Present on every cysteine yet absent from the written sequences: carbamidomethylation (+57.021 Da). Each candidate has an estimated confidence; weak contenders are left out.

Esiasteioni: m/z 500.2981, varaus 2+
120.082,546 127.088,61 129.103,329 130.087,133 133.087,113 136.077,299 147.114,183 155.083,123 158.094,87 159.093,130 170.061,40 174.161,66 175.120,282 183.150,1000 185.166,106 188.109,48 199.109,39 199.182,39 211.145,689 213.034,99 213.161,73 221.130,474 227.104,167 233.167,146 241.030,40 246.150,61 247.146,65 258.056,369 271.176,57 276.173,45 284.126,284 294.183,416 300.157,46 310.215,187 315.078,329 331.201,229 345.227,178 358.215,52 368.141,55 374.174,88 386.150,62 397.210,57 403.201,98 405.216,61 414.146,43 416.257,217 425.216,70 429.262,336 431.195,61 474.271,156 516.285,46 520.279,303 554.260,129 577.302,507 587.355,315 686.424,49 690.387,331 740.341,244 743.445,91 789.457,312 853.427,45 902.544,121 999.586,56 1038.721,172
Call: PLVLGPEFK
Conf.: 0.99
Next best: none in contention
Formula: C49H78N10O12
Explained intensity: 53%
Cleavages seen: 7 of 8
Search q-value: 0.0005
Source protein: N-acetylgalactosaminyltransferase 7 (GALNT7, Q86SF2)
Residues: 155-163
Taxon: Homo sapiens
Order not shown by the fragments: P6-E7
Matched peaks: immonium F (120.082), GP-CO internal (127.088), y1-H2O (129.103), y1-NH3 (130.087), y1 (147.114), GP internal (155.083), a2 (183.150), LV-CO internal (185.166), PE-CO internal (199.109), b2 (211.145), LV internal (213.161), PE internal (227.104), y2-H2O (276.173), GPE internal (284.126), y2 (294.183), b3 (310.215), PEF internal (374.174), LGPE internal (397.210), y3-H2O (405.216), GPEF internal (431.195), y4 (520.279), y5 (577.302), y6 (690.387), y7 (789.457), y8 (902.544)

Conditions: Species: Homo sapiens. Conditions of this sample: strain: Jurkat clone E6-1; material: cells; medium: RPMI-1640 with 10% FBS. The enzyme used for digestion was trypsin. Analysis was carried out on Q Exactive. Fragment m/z values are singly charged equivalents where a charge could be assigned, and as recorded otherwise.